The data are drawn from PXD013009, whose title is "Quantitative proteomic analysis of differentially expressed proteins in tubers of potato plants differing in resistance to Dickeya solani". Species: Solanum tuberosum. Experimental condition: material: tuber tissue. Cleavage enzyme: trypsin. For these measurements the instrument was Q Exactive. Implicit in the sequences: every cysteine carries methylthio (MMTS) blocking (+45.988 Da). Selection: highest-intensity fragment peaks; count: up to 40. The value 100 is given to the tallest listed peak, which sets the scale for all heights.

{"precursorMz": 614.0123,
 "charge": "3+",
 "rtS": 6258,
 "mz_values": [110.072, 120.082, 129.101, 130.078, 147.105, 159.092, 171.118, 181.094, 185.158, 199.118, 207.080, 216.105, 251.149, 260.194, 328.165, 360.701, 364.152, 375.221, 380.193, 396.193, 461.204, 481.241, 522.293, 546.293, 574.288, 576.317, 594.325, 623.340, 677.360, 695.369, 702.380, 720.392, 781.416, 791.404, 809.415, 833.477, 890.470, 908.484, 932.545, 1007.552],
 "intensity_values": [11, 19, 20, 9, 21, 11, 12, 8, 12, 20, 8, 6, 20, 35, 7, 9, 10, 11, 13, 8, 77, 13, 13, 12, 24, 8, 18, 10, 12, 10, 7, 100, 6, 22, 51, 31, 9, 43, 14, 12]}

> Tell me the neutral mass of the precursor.
Neutral mass: 1839.015 Da; formula: (m/z − 1.00728) × 3.

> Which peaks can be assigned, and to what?
y2 at 260.194, y3 at 375.221, y4 at 522.293, y5 at 623.340, y6 at 720.392, y6(2+) at 360.701, y7 at 833.477, y8 at 932.545, b2 at 251.149, b3 at 380.193, b4 at 481.241, b5 at 594.325, b6 at 695.369, b7 at 809.415, b8 at 908.484, b9 at 1007.552, y1-H2O at 129.101, y6-H2O at 702.380, b5-H2O at 576.317, b6-H2O at 677.360, b7-H2O at 791.404, b8-H2O at 890.470, a7 at 781.416, TFD internal at 364.152, PTFD internal at 461.204, PTFDI internal at 574.288, Imm-H at 110.072, Imm-F at 120.082

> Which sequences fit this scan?
LHETLTNVVIPTFDIK
Confidence: 99%